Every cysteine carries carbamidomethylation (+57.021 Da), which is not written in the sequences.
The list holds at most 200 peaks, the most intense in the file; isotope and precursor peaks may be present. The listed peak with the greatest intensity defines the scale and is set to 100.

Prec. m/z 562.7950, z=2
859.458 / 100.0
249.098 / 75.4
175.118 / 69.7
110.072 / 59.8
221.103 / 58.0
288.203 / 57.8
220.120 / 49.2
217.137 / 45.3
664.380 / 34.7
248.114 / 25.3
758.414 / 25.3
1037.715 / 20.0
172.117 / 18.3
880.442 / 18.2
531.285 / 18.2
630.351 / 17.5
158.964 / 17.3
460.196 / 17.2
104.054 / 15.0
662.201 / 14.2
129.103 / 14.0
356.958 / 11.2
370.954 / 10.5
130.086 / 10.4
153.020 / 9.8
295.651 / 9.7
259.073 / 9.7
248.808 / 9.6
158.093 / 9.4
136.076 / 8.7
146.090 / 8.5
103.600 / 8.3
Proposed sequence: QHTQVNELR
Match probability: 99%
Modifications: none
Molecular formula: C46H77N17O16
Mass error: +1.8 ppm
Explained intensity: 52%
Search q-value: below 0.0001
Measured neutral mass: 1123.575 Da
Labelled peaks:
110.072,immonium H
158.093,y1-NH3
175.118,y1
248.114,b2-H2O
249.098,b2-NH3
288.203,y2
531.285,y4
630.351,y5
758.414,y6
859.458,y7

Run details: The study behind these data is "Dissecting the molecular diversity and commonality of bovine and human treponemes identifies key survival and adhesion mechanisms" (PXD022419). Sample conditions: material: cell pellet. The digest was prepared with trypsin. Measurements were performed with Q Exactive as the instrument.